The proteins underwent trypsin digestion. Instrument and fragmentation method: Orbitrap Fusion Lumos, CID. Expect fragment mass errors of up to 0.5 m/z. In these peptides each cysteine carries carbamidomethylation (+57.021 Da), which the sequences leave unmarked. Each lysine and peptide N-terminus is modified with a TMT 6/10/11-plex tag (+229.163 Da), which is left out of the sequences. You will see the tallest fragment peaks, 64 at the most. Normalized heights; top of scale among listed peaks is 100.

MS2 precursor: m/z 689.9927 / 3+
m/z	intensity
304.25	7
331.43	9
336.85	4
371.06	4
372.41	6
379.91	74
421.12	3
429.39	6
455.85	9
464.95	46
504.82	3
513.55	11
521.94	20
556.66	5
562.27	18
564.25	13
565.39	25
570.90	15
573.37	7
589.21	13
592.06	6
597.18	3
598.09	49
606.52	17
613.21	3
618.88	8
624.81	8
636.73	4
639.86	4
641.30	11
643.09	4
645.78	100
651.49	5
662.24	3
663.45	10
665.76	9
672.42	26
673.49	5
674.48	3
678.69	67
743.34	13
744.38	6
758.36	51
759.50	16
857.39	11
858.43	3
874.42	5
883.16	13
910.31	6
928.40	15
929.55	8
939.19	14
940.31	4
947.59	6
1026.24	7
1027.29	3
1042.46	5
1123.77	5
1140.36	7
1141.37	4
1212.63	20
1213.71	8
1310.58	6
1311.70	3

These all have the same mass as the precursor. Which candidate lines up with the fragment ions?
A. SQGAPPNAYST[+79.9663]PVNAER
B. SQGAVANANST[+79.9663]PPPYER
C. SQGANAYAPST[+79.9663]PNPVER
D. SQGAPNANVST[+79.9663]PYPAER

Candidate B. Match counts for b and y ions: 3 for A, 19 for B, 4 for C and 4 for D.

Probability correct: 95%
Fragment assignments:
ion	m/z
y5++	331.43
y6++	379.91
y7-H3PO4++	421.12
b8-H2O++	455.85
b8++	464.95
y8++	513.55
b9++ or y9-H3PO4++	521.94
y4	564.25
b10++	565.39
y9++	570.90
b4	573.37
y10-H2O++	597.18
y10++ or b11-H3PO4++	606.52
y11++	663.45
b5	672.42
b5 13C	673.49
b6	743.34
b6 13C	744.38
y6	758.36
y6 13C	759.50
b7	857.39
b7 13C	858.43
b15++	883.16
b8	928.40
b8 13C	929.55
y7	939.19
y7 13C	940.31
b16++	947.59
y8	1026.24
y8 13C	1027.29
y9	1140.36
y9 13C	1141.37
b11-H3PO4	1212.63
b11-H3PO4 13C	1213.71
b11	1310.58
b11 13C	1311.70